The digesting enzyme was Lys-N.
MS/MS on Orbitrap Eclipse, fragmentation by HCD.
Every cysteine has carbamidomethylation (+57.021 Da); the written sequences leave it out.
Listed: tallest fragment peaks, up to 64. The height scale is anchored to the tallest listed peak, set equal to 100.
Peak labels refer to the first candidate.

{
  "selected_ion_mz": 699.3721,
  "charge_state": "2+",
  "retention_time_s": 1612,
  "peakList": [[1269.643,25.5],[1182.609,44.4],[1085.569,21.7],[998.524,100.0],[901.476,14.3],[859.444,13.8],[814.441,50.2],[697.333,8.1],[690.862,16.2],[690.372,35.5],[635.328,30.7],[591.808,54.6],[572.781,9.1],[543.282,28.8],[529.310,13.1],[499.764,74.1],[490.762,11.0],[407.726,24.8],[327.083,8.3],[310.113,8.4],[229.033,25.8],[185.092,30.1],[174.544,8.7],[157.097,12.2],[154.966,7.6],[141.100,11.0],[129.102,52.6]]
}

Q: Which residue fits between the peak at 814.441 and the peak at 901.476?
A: Gap of 87.035 observed, consistent with residue mass 87.032 for serine (S).

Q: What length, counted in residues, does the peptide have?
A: Residue count: 14.

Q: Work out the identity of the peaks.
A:
mz,ion
529.310,y5
814.441,y8
407.726,y8^2+
901.476,y9
998.524,y10
499.764,y10^2+
1085.569,y11
543.282,y11^2+
1182.609,y12
591.808,y12^2+
1269.643,y13
635.328,y13^2+
490.762,y10-18^2+
690.372,precursor-18^2+
690.862,precursor-17^2+
157.097,internal SP-28
185.092,internal SP

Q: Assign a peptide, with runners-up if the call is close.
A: {"KSPSPSPTSPGSLR": "very strong"}

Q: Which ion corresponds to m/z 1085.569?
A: m/z 1085.569 is assigned as y11, that is, the last 11 residues (SPSPTSPGSLR), charge 1+.

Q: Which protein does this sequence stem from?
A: Serine/threonine-protein kinase DCLK1 (DCLK1, O15075), residues 329 to 342.

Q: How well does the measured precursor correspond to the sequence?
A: Theoretical m/z = 699.3728, thus error = -1.0 ppm.

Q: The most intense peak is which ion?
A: m/z 998.524 is labelled y10, which refers to the last 10 residues (PSPTSPGSLR), charge 1+.